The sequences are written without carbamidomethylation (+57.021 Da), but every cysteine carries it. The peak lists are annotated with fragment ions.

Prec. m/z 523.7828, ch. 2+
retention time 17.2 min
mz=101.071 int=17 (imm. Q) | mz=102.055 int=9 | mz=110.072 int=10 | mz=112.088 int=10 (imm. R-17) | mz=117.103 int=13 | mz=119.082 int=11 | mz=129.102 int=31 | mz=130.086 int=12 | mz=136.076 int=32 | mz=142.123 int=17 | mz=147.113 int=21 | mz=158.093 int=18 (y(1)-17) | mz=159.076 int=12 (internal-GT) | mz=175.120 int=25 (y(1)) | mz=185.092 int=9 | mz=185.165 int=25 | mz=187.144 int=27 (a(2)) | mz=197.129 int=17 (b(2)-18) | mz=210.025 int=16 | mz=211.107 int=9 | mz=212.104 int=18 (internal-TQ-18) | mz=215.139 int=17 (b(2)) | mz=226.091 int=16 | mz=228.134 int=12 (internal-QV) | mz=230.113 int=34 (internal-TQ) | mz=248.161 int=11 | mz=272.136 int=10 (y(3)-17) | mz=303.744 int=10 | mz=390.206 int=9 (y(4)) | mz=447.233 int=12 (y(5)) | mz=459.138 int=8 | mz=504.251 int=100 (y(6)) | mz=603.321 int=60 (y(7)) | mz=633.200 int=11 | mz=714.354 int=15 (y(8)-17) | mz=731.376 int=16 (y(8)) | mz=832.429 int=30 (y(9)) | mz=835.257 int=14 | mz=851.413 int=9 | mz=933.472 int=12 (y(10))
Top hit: ITTQVGGTGGR - 99%
Modified residues: none | Calculated monoisotopic mass: 1045.5516 Da | Precursor error: -0.5 ppm | Intensity explained: 62% | Backbone bonds with an ion: 8 of 10 | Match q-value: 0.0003 | Order not fixed by the main ion series: T8-G10

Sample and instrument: The sample originates from Drosophila melanogaster. Recorded for this sample: extract: affinity pull-down. Digestion: trypsin. MS/MS on Q Exactive, fragmentation by HCD.